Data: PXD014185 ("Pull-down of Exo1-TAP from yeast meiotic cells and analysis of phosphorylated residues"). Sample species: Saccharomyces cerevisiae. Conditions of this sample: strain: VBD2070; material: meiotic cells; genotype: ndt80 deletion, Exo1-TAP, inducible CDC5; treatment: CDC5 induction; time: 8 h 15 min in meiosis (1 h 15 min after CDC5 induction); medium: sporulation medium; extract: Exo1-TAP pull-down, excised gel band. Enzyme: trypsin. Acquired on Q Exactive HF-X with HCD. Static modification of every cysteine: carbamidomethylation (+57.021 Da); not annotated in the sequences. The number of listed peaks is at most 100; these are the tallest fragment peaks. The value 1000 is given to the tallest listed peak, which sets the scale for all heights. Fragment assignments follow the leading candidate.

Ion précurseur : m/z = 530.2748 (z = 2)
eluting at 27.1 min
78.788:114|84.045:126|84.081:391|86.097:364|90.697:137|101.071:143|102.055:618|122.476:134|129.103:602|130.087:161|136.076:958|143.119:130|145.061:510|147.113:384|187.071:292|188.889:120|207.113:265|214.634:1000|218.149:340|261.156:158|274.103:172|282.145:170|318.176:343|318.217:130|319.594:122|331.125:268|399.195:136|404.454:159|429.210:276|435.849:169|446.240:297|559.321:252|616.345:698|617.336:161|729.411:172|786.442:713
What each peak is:
mz,ion
147.113,y1
261.156,y2
318.176,y3
446.240,y4
559.321,y5
616.345,y6
729.411,y7
786.442,y8
145.061,b2
274.103,b3
331.125,b4
129.103,y1-H2O
130.087,y1-NH3
429.210,y4-NH3
187.071,internal-GE
84.045,imm E-H2O
84.081,imm K-NH3
86.097,imm L/I
101.071,imm Q
102.055,imm E
Peptide candidates:
1) SGEGLGIQGNK (high)
Share of listed intensity explained: 62%
Bond coverage: 9 of 10
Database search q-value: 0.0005
Protein's organism: Saccharomyces cerevisiae
Precursor neutral mass: 1058.535 Da
Stretches of unproven order: S1-G2